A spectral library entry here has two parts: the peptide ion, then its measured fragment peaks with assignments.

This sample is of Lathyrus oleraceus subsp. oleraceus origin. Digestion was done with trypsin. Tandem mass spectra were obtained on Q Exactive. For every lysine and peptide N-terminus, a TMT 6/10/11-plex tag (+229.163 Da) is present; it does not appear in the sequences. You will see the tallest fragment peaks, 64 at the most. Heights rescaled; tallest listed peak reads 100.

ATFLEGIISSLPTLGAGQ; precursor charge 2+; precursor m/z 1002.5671
110.071 6
120.081 4 imm(F)
143.118 2 internal GI-28
147.076 11 y1
155.081 3
170.045 4
171.113 8 internal GI
175.119 3
181.097 16 internal PT-18
183.113 3
187.071 11 y2-17
197.129 3
199.108 9 internal PT
204.098 15 y2
217.134 3
226.119 3
230.170 23 whole tag
238.118 3
242.150 3 internal LGA
253.248 19
254.150 3 internal TLG-18
255.254 20
257.258 11
259.264 6
272.160 3 internal TLG
273.212 4 a1
294.181 6 internal LPT-18
297.119 4
301.208 9 b1
309.156 3
312.190 3 internal LPT
314.147 2 y4-18
332.156 3 y4
353.181 3
358.228 4
369.213 4 internal PTLG
384.264 3
402.254 13 b2
409.252 2
422.241 5
424.738 6
445.239 4 y5
461.463 3
481.284 3
521.328 8 a3
549.263 6
549.323 32 b3
587.407 3
634.412 5 a4
643.342 6 y7
662.407 32 b4
791.449 27 b5
848.471 100 b6
933.560 25 a7
961.553 52 b7
1074.641 19 b8
1212.686 7
1230.683 6 b10-18
1231.702 6
1432.549 5
1511.764 5
1738.168 5
1942.712 6
1974.274 6
Confidence: 0.99

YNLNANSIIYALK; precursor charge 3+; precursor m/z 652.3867
110.071 23
120.081 17
136.076 47 imm(Y)
173.150 7
184.072 6 internal NS-18
186.087 4 internal NA
186.153 4
188.160 4
202.082 6 internal NS
207.113 12 internal YA-28
226.118 5
228.134 4 internal NL
230.170 78 whole tag
235.107 5 internal YA
235.119 6
248.181 6
249.159 13 internal IY-28
253.248 94
255.109 5
255.254 100
257.261 81
259.267 80
273.212 4
277.154 6 internal IY
288.173 8
317.175 13
365.237 5 a1
367.705 6
376.275 86 y1
393.233 15 b1
415.249 5
433.297 5
486.287 11
489.359 65 y2
505.319 6
507.276 60 b2
520.328 13
560.397 52 y3
577.351 7
592.364 11 a3
599.372 9
620.360 42 b3
635.887 5
637.386 4
668.380 12
706.408 6 a4
723.460 52 y4
727.429 7
734.403 61 b4
777.443 6 a5
781.465 5
805.441 48 b5
836.543 22 y5
919.483 27 b6
971.480 26
978.519 10 a7
988.502 75 b7-18
1006.515 57 b7
1074.577 5
1091.606 7 a8
1101.589 7 b8-18
1119.602 9 b8
1526.039 4
1832.420 4
Confidence: 0.99

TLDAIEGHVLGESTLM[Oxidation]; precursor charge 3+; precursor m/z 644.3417
110.072 94 imm(H)
120.081 7
136.076 3
149.027 8
166.053 73 y1
167.093 19 internal GH-28
173.150 3
175.119 6
187.072 3 internal DA
195.088 7 internal GH
209.139 3 internal HV-28
215.139 11 y2-64
227.103 4
230.170 18 whole tag
237.135 3 internal HV
251.248 23
255.256 15
257.263 15
259.267 12
278.125 4
294.156 3 internal GHV
296.136 4
324.131 7 internal EGH
331.218 5 b1
334.760 2
342.217 6
372.228 3
376.276 8
411.221 2
423.648 3
442.327 4
490.319 6
506.024 3
510.790 4
557.266 11
559.329 37 b3
561.298 4
569.325 5
605.345 4
630.367 41 b4
661.966 3
668.379 5 b11^2
679.961 4
706.329 11
715.459 5
743.462 19
744.454 3
754.428 4
792.544 3
844.499 5 a6
864.619 4
872.494 40 b6
880.468 25
918.233 4
929.514 100 b7
966.813 4
1038.579 73 a8
1066.573 78 b8
1165.643 25 b9
1176.849 5
1419.763 5
1419.935 5
1465.094 4
1694.722 5
Confidence: 0.99

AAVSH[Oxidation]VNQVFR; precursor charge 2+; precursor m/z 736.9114
110.072 35 imm(H)
112.087 7 imm(R-17)
120.081 8 imm(F)
143.118 6
158.092 14 y1-17
175.119 45 y1
188.160 10
209.139 6
225.098 15
226.082 5
230.170 76 whole tag
237.134 6
243.108 20
253.247 84
255.258 100
257.260 99
259.267 83
273.212 24 a1
301.207 53 b1
305.161 8 y2-17
321.157 5
322.187 9 y2
324.167 15
325.150 5
339.200 9
342.177 14 internal VNQ
344.249 22 a2
347.197 6 b5-18^2
356.203 8 b5^2
372.244 64 b2
395.204 6
443.317 13 a3
462.759 8 b7^2
471.313 45 b3
518.791 11
540.334 9 b4-18
558.344 49 b4
646.328 7 y5-17
663.359 7 y5
667.409 19
679.353 7
695.403 53
711.400 15 b5
727.906 8 p-18^2
762.427 10 y6
778.420 6
810.465 7 b6
898.454 6 y7-17
908.510 29
915.482 9 y7
925.540 15
986.514 6
1002.508 16 y8
1052.569 14 b8
1101.580 6 y9
1172.609 22 y10
1176.838 5
1243.653 16
1297.680 19
1314.687 21
1315.686 66
1317.693 13
1318.696 16
1472.817 52 p
Confidence: 0.90